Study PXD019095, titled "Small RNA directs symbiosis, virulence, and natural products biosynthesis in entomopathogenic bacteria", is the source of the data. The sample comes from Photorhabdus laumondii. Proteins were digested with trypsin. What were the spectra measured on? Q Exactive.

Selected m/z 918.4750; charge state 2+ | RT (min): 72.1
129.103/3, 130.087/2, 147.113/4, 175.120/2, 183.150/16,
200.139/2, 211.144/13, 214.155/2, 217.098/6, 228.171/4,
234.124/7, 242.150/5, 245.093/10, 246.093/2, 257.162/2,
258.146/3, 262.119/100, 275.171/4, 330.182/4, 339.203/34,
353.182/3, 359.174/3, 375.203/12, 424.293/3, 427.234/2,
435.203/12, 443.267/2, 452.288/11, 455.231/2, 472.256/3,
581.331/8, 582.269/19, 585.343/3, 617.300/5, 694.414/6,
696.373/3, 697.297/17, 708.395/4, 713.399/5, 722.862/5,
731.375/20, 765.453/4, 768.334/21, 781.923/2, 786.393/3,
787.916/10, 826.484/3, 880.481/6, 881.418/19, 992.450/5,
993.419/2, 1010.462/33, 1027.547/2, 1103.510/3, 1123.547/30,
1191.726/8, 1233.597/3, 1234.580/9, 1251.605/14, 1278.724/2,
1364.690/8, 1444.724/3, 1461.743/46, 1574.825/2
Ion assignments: 129.103 is y1-H2O, 130.087 is y1-NH3, 147.113 is y1, 183.150 is internal LP-CO, 211.144 is internal LP, 214.155 is internal LQ-CO, 234.124 is a2, 242.150 is internal LQ, 245.093 is b2-NH3, 246.093 is b2-NH3 13C, 257.162 is y2-H2O, 258.146 is y2-NH3, 262.119 is b2, 275.171 is y2, 339.203 is internal PLQ, 375.203 is b3, 435.203 is y3, 452.288 is internal LPLQ, 455.231 is b4-NH3, 472.256 is b4, 581.331 is internal PLQIE, 582.269 is y4, 585.343 is b5, 617.300 is y10-H2O++, 694.414 is internal PLQIEL, 696.373 is b6-NH3, 697.297 is y5, 713.399 is b6, 722.862 is y12-NH3++, 731.375 is y12++, 768.334 is y6, 787.916 is y13++, 826.484 is b7, 881.418 is y7, 992.450 is y8-H2O, 1010.462 is y8, 1123.547 is y9, 1233.597 is y10-H2O, 1234.580 is y10-NH3, 1251.605 is y10, 1364.690 is y11, 1444.724 is y12-NH3, 1461.743 is y12, 1574.825 is y13
Likeliest peptide: FNLPLQIELADFC(cam)QK
Confidence: almost certain
Mods: carbamidomethylation on C13
Precursor mass error: +3.6 ppm
Share of listed intensity explained: 89%
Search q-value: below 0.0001
Species: Photorhabdus laumondii
Order not fixed by the main ion series: F1-N2